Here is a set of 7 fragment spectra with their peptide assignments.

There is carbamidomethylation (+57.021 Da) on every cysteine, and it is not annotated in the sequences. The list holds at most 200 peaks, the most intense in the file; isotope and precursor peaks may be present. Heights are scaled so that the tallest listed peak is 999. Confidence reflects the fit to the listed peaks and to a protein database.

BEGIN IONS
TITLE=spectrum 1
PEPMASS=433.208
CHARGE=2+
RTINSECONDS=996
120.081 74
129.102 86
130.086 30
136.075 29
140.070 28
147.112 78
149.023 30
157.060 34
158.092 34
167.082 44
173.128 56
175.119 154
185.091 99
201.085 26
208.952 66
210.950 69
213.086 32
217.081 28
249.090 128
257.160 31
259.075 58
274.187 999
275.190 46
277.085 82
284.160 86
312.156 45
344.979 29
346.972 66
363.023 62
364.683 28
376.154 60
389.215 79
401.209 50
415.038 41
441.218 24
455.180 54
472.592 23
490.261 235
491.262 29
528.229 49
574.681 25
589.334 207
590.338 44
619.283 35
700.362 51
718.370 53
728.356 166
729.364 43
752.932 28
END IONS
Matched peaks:
- y1 +R, 175.119
- y2 +V, 274.187
- y3 +D, 389.215
- y4 +T, 490.261
- y5 +V, 589.334
- y6 +E, 718.370
- b2 +M[Oxidation]E, 277.085
- b3 +V, 376.154
- y1-NH3, 158.092
- y2-NH3, 257.160
- y6-H2O, 700.362
- b2-CH4SO, 213.086
- b2-H2O, 259.075
- b3-CH4SO, 312.156
- b5-CH4SO, 528.229
- a2, 249.090
- precursor-CH4SO++, 401.209
- internal TD, 217.081
- y2 13C, 275.190
- y4 13C, 491.262
- y5 13C, 590.338
Possible sequences:
  M[Oxidation]EVTDVR	99%
Mods: oxidation on M1; Chemical formula: C34H60N10O14S; Bonds covered: 6 of 6; Observed mass: 864.401 Da; Stretches of unproven order: none

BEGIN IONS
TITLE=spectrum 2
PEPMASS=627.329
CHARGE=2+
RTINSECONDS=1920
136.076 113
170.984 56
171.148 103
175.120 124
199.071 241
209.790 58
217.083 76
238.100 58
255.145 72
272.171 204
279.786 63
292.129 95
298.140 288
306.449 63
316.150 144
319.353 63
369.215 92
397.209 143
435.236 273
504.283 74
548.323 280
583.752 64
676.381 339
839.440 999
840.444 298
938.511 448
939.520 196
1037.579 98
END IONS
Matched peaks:
- y1 +R, 175.120
- y2 +P, 272.171
- y3 +Y, 435.236
- y4 +I, 548.323
- y5 +Q, 676.381
- y6 +Y, 839.440
- y7 +V, 938.511
- y8 +V, 1037.579
- b2 +ES, 217.083
- b3 +V, 316.150
- y2-NH3, 255.145
- b2-H2O, 199.071
- b3-H2O, 298.140
- b4-H2O, 397.209
- internal YQ, 292.129
- internal VYQI, 504.283
- Y immonium, 136.076
- y6 13C, 840.444
- y7 13C, 939.520
Possible sequences:
  ESVVYQIYPR	99%
Mods: none; Chemical formula: C58H88N14O17; Bonds covered: 8 of 9; Observed mass: 1252.643 Da; Stretches of unproven order: E1-S2

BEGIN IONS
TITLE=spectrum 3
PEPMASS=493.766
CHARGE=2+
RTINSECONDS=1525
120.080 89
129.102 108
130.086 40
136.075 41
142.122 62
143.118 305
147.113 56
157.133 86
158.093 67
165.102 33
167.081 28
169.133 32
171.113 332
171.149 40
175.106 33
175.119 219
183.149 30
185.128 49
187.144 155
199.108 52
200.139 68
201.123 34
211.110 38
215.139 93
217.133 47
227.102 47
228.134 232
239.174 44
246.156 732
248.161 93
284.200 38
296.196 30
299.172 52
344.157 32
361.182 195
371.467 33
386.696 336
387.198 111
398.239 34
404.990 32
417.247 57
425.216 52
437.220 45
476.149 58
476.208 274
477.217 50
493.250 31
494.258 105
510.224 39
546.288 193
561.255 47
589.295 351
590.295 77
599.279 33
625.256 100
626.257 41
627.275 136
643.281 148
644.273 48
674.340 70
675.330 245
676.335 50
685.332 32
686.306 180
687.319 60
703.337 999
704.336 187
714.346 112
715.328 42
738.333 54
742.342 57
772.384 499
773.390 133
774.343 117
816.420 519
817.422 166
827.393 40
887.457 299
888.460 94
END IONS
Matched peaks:
- y1 +R, 175.119
- y2 +A, 246.156
- y3 +D, 361.182
- y4 +D, 476.208
- y5 +I, 589.295
- y6 +N, 703.337
- y7 +I, 816.420
- y8 +A, 887.457
- b2 +VA, 171.113
- b3 +I, 284.200
- b4 +N, 398.239
- y1-NH3, 158.093
- y3-NH3, 344.157
- y6-H2O, 685.332
- y6-NH3, 686.306
- a2, 143.118
- internal AI-CO, 157.133
- internal AI, 185.128
- internal IN-CO, 200.139
- internal IN, 228.134
- internal AIN, 299.172
- y5 13C, 590.295
- y6 13C, 704.336
- y7 13C, 817.422
- y8 13C, 888.460
Possible sequences:
  VAINIDDAR	99%
Mods: none; Chemical formula: C41H71N13O15; Bonds covered: 8 of 8; Observed mass: 985.517 Da; Stretches of unproven order: none

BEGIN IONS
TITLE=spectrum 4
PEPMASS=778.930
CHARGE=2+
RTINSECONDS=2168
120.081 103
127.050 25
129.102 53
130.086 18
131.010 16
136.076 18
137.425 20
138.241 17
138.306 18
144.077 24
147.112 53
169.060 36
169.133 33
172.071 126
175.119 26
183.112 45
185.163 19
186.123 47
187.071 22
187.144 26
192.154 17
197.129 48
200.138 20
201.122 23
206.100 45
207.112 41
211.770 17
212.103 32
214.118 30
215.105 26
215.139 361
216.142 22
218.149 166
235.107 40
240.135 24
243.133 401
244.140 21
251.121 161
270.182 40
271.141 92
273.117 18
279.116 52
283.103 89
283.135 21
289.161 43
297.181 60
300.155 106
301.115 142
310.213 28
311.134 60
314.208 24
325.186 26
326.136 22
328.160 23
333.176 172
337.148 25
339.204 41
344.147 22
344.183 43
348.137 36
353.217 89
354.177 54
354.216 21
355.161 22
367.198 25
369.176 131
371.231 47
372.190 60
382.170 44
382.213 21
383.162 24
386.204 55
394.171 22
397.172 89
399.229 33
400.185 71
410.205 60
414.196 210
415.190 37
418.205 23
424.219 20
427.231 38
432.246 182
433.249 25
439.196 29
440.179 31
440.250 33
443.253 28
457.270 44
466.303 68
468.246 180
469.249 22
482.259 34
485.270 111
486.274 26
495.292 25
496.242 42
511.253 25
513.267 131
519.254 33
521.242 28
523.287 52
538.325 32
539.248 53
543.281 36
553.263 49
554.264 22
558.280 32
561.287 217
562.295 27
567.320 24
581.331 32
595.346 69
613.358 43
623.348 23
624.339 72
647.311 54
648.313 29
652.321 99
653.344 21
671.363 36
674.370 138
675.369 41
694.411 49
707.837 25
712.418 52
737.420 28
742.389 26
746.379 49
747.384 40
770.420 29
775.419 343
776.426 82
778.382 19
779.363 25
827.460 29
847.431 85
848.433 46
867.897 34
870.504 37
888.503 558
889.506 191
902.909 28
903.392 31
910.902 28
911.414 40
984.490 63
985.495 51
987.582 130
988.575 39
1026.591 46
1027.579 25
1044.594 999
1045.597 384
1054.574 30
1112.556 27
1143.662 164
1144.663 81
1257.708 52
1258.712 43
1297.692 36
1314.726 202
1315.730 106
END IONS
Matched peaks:
- y1 +K, 147.112
- y2 +A, 218.149
- y3 +D, 333.176
- y4 +V, 432.246
- y5 +E, 561.287
- y6 +I, 674.370
- y7 +T, 775.419
- y8 +L, 888.503
- y10 +GV, 1044.594
- y11 +V, 1143.662
- y12 +N, 1257.708
- y13 +G, 1314.726
- b2 +LE, 243.133
- b3 +G, 300.155
- b4 +N, 414.196
- b5 +V, 513.267
- y1-H2O, 129.102
- y1-NH3, 130.086
- y2-H2O, 200.138
- y2-NH3, 201.122
- y5-H2O, 543.281
- y10-H2O, 1026.591
- y13-NH3, 1297.692
- b4-NH3, 397.172
- b5-NH3, 496.242
- b6-NH3, 553.263
- a2, 215.139
- a4, 386.204
- a5, 485.270
- precursor-NH3++, 770.420
- internal GN-CO, 144.077
- internal EG-H2O, 169.060
- internal GN, 172.071
- internal NV-CO, 186.123
- internal EG, 187.071
- internal NV, 214.118
- internal GVL, 270.182
- internal GNV, 271.141
- internal EGN-H2O, 283.103
- internal EGN, 301.115
- internal VLT, 314.208
- internal EVD-H2O, 326.136
- internal GNVG, 328.160
- internal EVD, 344.147
- internal TIE, 344.183
- internal GVLT, 371.231
- internal EGNV, 400.185
- internal TIEV, 443.253
- a2 13C, 216.142
- y4 13C, 433.249
- a5 13C, 486.274
- b6-NH3 13C, 554.264
- y5 13C, 562.295
- y6 13C, 675.369
- y7 13C, 776.426
- y8 13C, 889.506
- y10 13C, 1045.597
- y11 13C, 1144.663
- y12 13C, 1258.712
- y13 13C, 1315.730
Possible sequences:
  LEGNVGVLTIEVDAK	99%
Mods: none; Chemical formula: C68H117N17O24; Bonds covered: 12 of 14; Observed mass: 1555.845 Da; Stretches of unproven order: L1-E2, G6-V7

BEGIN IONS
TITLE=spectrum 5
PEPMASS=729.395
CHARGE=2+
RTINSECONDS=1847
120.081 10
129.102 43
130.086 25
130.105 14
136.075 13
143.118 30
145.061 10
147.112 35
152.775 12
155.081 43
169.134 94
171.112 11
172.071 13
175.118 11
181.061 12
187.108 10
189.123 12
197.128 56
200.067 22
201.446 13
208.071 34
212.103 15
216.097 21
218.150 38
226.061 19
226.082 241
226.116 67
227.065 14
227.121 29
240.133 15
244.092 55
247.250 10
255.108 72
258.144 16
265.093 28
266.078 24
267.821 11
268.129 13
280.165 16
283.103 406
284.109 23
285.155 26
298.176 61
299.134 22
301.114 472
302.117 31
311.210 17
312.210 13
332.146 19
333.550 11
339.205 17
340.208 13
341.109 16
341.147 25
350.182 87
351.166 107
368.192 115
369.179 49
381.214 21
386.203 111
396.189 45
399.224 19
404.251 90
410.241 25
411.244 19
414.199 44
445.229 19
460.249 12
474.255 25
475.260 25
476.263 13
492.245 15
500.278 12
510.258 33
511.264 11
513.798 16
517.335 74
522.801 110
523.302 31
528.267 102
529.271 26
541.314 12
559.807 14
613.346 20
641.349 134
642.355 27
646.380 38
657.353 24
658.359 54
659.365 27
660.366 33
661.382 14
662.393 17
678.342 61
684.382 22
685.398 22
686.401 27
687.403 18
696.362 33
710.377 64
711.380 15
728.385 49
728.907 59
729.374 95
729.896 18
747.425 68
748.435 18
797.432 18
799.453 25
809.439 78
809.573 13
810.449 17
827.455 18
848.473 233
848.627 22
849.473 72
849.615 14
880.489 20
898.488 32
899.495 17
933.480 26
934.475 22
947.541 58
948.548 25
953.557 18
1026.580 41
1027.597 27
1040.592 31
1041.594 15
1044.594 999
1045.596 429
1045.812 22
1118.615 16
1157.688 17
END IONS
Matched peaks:
- y1 +K, 147.112
- y2 +A, 218.150
- y4 +SV, 404.251
- y5 +I, 517.335
- y6 +E, 646.380
- y7 +T, 747.425
- y8 +T, 848.473
- y9 +V, 947.541
- y10 +P, 1044.594
- y10++, 522.801
- y11 +L, 1157.688
- b2 +EN, 244.092
- b3 +G, 301.114
- b4 +L, 414.199
- y1-H2O, 129.102
- y1-NH3, 130.086
- y10-H2O, 1026.580
- y10-H2O++, 513.798
- b2-H2O, 226.082
- b3-H2O, 283.103
- b4-H2O, 396.189
- a2, 216.097
- a4, 386.203
- internal GL-CO, 143.118
- internal PV-CO, 169.134
- internal GL, 171.112
- internal NG, 172.071
- internal SV, 187.108
- internal PV, 197.128
- internal SVA-H2O, 240.133
- internal SVA, 258.144
- internal PVT-H2O, 280.165
- internal NGL, 285.155
- internal PVT, 298.176
- internal TTE, 332.146
- internal PVTT, 399.224
- internal TTEI, 445.229
- internal PVTTE, 528.267
- internal PVTTEI, 641.349
- b3-H2O 13C, 284.109
- b3 13C, 302.117
- y10++ 13C, 523.302
- internal PVTTE 13C, 529.271
- internal PVTTEI 13C, 642.355
- y7 13C, 748.435
- y8 13C, 849.473
- y9 13C, 948.548
- y10 13C, 1045.596
Possible sequences:
  ENGLPVTTEISVAK	99%
Mods: none; Chemical formula: C63H108N16O23; Bonds covered: 11 of 13; Observed mass: 1456.775 Da; Stretches of unproven order: E1-N2, S11-V12

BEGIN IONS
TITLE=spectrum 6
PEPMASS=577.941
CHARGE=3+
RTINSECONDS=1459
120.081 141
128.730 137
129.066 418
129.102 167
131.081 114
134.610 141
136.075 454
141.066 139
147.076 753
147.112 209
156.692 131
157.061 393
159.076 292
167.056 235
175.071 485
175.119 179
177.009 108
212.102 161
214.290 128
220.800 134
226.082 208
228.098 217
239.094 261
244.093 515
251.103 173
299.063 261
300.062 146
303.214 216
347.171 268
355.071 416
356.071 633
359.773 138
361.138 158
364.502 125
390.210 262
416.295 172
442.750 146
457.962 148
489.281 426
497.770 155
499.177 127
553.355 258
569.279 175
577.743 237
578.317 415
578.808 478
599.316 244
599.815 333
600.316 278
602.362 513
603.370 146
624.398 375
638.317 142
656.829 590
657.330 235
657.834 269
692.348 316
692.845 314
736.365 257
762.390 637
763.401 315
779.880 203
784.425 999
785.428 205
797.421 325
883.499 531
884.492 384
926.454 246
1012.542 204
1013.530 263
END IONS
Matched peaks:
- y1 +K, 147.112
- y2 +R, 303.214
- y3 +I, 416.295
- y4 +H, 553.355
- y5 +A, 624.398
- y6 +C, 784.425
- y7 +V, 883.499
- y8 +E, 1012.542
- y10++ +AN, 599.316
- y11++ +D, 656.829
- y12++ +A, 692.348
- b2 +SS, 175.071
- y1-H2O, 129.102
- y8-H2O++, 497.770
- b2-H2O, 157.061
- b3-H2O, 244.093
- a2, 147.076
- internal SSAD, 361.138
- y10++ 13C, 599.815
- y10++ 13C2, 600.316
- y11++ 13C, 657.330
- y11++ 13C2, 657.834
- y12++ 13C, 692.845
- y6 13C, 785.428
Possible sequences:
  SSSSADANEVCAHIRK	99%
Mods: only the fixed ones; Chemical formula: C68H114N24O27S; Bonds covered: 12 of 15; Observed mass: 1730.801 Da; Stretches of unproven order: A7-N8

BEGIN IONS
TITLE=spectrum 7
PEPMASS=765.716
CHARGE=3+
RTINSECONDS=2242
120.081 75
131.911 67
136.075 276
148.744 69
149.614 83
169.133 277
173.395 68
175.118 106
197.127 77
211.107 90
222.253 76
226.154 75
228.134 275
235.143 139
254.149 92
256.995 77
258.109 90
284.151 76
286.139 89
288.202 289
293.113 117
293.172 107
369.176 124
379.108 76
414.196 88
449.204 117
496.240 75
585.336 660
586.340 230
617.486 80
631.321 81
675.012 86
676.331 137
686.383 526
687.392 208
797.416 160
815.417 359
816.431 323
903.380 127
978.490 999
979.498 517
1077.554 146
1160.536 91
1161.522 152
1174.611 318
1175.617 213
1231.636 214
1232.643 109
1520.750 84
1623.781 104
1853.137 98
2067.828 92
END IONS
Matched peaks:
- y1 +R, 175.118
- y2 +I, 288.202
- y5 +PAE, 585.336
- y5++, 293.172
- y6 +T, 686.383
- y7 +E, 815.417
- y8 +Y, 978.490
- y9 +V, 1077.554
- y10 +P, 1174.611
- y11 +G, 1231.636
- y14 +GMT, 1520.750
- b2 +VQ, 228.134
- b4 +EG, 414.196
- b6 +VY, 676.331
- y7-H2O, 797.416
- b2-NH3, 211.107
- b5-NH3, 496.240
- internal PV-CO, 169.133
- internal PV, 197.127
- internal GPV, 254.149
- internal QE, 258.109
- internal EGV, 286.139
- internal YE, 293.113
- internal EGVY, 449.204
- Y immonium, 136.075
- y5 13C, 586.340
- y6 13C, 687.392
- y8 13C, 979.498
- y10 13C, 1175.617
- y11 13C, 1232.643
Possible sequences:
  VQEGVYVGMTGPVYETPAEIR	99%
Mods: none; Chemical formula: C102H159N25O33S; Bonds covered: 13 of 20; Observed mass: 2294.126 Da; Stretches of unproven order: V1-Q2, E3-G4, V5-Y6, G8-T10, P17-E19

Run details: Digest: trypsin. Fragmentation was carried out by HCD, with Q Exactive HF as the instrument.